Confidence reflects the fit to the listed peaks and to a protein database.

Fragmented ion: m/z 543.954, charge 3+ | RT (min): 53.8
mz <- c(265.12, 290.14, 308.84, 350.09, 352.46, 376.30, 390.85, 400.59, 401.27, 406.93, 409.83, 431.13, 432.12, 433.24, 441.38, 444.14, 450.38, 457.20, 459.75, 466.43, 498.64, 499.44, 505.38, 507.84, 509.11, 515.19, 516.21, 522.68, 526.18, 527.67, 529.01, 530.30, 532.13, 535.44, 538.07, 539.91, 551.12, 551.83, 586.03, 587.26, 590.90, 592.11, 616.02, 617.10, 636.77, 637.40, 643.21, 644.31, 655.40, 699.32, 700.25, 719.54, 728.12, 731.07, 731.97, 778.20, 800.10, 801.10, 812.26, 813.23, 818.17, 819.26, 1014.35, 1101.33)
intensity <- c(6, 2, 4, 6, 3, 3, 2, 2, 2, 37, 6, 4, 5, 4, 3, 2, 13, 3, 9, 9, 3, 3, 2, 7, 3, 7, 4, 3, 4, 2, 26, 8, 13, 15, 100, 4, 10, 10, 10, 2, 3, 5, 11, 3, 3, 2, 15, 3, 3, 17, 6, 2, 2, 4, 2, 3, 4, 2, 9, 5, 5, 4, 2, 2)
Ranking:
#1 (tmt)-ENLLLSDSPPC(cam)R | 99%
Modified residues: a TMT 6/10/11-plex tag on the N-terminus and carbamidomethylation on C11 | Elemental formula: C66[13C]4H117N18[15N]O23S | Share of listed intensity explained: 59% | Bonds covered: 7 of 11 | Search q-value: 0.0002 | Protein: Rho-associated protein kinase 2 (Rock2, P70336) | Organism: Mus musculus | Precursor neutral mass: 1628.840 Da | Order taken from the database: E1-L3, P10-R12
Identified fragments:
mz,ion
432.12,y3 +PC(cam)R
529.01,y4 +P
616.02,y5 +S
731.07,y6 +D
818.17,y7 +S
466.43,y8++ +L
522.68,y9++ +L
586.03,b3 +(tmt)-ENL
699.32,b4 +L
812.26,b5 +L
406.93,b5++
450.38,b6++ +S
1014.35,b7 +D
1101.33,b8 +S
551.12,b8++
538.07,p-H2O+++
617.10,y5 isotope
700.25,b4 isotope
731.97,y6 isotope
813.23,b5 isotope
819.26,y7 isotope

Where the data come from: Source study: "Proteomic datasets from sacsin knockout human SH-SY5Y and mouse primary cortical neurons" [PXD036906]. The biological material was derived from Mus musculus. Digestion protease: trypsin. Precursors were fragmented using CID. Fragments were measured at unit resolution, so match them within 0.5 m/z.